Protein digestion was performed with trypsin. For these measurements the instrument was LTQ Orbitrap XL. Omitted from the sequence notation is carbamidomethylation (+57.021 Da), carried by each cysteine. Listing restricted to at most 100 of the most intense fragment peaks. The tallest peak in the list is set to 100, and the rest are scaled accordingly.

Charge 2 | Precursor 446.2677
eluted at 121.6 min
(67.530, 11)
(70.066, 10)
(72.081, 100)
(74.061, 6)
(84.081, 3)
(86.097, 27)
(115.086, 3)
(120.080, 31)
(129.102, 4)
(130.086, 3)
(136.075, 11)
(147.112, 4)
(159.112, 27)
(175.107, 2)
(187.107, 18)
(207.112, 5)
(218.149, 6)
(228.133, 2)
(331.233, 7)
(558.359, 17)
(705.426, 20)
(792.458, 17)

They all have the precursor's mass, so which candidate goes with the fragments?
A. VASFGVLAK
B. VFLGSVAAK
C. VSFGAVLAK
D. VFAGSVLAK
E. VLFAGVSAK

Pick C, VSFGAVLAK. A count of matched b and y ions gives 4 for A, 3 for B, 7 for C, 4 for D and 3 for E.

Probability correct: 99%
Assignments:
- y1 +K, 147.11
- y2 +A, 218.15
- y3 +L, 331.23
- y6 +GAV, 558.36
- y7 +F, 705.43
- y8 +S, 792.46
- b2 +VS, 187.11
- y1-H2O, 129.10
- y1-NH3, 130.09
- a2, 159.11
- GAV internal, 228.13
- imm V, 72.08
- imm K-NH3, 84.08
- imm L/I, 86.10
- imm F, 120.08